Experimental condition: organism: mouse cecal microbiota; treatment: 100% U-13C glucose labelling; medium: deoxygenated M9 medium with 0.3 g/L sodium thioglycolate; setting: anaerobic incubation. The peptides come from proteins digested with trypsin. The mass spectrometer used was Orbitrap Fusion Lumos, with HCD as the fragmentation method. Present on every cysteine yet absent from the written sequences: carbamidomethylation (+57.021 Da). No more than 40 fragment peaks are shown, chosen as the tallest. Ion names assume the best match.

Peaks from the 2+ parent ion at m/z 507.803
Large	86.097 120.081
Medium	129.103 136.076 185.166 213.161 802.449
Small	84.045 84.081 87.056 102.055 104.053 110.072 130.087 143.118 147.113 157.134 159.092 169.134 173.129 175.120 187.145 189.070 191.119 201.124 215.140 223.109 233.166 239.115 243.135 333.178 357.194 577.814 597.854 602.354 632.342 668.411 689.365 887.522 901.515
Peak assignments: 147.11 y(1) +K | 333.18 y(3) +AD | 632.34 y(5) +WI | 689.37 y(6) +G | 802.45 y(7) +L | 901.52 y(8) +V | 213.16 b(2) +IV | 129.10 y(1)-H2O | 130.09 y(1)-NH3 | 185.17 a(2) | 357.19 LGW internal | 84.08 Imm-K-NH3 | 86.10 Imm-L/I | 159.09 Imm-W
Plausible peptides: {"IVLGWIADK": 0.99}
Backbone bonds with an ion: 6 of 8
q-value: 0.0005
Measured neutral mass: 1013.591 Da